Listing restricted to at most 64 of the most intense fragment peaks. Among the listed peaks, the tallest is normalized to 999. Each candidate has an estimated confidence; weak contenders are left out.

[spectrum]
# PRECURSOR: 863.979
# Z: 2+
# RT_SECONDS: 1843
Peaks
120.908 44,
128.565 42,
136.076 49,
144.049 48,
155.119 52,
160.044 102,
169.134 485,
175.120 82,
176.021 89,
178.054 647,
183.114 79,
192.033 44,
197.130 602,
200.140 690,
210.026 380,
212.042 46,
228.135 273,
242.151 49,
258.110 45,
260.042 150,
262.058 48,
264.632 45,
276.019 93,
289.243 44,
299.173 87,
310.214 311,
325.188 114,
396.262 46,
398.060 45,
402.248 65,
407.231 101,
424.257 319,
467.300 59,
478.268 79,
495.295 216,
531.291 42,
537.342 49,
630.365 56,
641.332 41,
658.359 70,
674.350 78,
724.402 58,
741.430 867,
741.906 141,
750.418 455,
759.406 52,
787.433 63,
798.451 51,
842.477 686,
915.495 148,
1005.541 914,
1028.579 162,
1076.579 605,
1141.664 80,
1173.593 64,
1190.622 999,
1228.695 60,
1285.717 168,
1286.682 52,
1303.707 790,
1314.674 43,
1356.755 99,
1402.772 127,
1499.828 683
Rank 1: NIPVLNAYTPLENLR
Conf.: secure, 99%
Modifications: none
Calculated mass: 1725.9414 Da
Bonds covered: 11 of 14
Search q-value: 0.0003
Observed mass: 1725.943 Da
Stretches of unproven order: N1-I2, P10-L11, N13-L14
Annotation: 175.120 -> y1 | 402.248 -> y3 | 531.291 -> y4 | 741.430 -> y6 | 842.477 -> y7 | 1005.541 -> y8 | 1076.579 -> y9 | 1190.622 -> y10 | 1303.707 -> y11 | 1402.772 -> y12 | 1499.828 -> y13 | 750.418 -> y13^2 | 228.135 -> b2 | 325.188 -> b3 | 424.257 -> b4 | 537.342 -> b5 | 724.402 -> y6-NH3 | 1173.593 -> y10-NH3 | 1286.682 -> y11-NH3 | 741.906 -> y13-NH3^2 | 798.451 -> y14-NH3^2 | 407.231 -> b4-NH3 | 200.140 -> a2 | 396.262 -> a4 | 169.134 -> internal PV-CO | 197.130 -> internal PV | 299.173 -> internal LNA | 310.214 -> internal IPV | 495.295 -> internal PVLNA | 658.359 -> internal PVLNAY | 136.076 -> Y immonium

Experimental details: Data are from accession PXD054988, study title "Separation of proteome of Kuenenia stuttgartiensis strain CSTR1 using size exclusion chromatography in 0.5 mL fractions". Taxonomy: Candidatus Kuenenia stuttgartensis. Sample conditions: run type: fraction series; strain: CSTR1; material: cell extract; extract: size exclusion fraction F3 (0.5 mL); fraction: F3. The enzyme used for digestion was trypsin. Acquired on Orbitrap Fusion with HCD.